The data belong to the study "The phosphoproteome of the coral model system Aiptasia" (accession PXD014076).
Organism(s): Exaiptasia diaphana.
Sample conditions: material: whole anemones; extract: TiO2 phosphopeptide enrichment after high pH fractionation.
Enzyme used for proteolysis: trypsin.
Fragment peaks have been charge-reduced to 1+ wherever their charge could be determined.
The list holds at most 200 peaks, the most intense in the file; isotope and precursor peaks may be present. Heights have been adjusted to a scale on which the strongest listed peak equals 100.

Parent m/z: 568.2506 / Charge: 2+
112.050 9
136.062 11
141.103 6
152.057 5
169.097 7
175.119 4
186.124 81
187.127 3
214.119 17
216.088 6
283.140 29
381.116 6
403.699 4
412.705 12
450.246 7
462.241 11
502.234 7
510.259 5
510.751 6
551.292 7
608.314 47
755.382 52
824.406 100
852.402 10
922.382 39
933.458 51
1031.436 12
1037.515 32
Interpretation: NVS(ph)FGTFQR
Conf.: near certain
Could also be: nothing close
Modified residues: phosphorylation on S3 | Chemical formula: C47H71N14O17P | Theoretical neutral mass: 1134.4859 Da | Precursor error: +0.6 ppm | Bond coverage: 6 of 8 | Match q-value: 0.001 | Protein match: Phospholipid/glycerol acyltransferase domain-containing protein (A0A913X8Z4) | Position in protein: 82-90 | Order not shown by the fragments: N1-V2, F7-Q8
Annotated peaks:
| m/z | ion |
|---|---|
| 175.119 | y1 |
| 186.124 | a2 |
| 187.127 | a2 13C |
| 214.119 | b2 |
| 283.140 | b3-H3PO4 |
| 381.116 | b3 |
| 412.705 | y7-H3PO4++ |
| 450.246 | y3 |
| 462.241 | y8-H3PO4++ |
| 551.292 | y4 |
| 608.314 | y5 |
| 755.382 | y6 |
| 824.406 | y7-H3PO4 |
| 922.382 | y7 |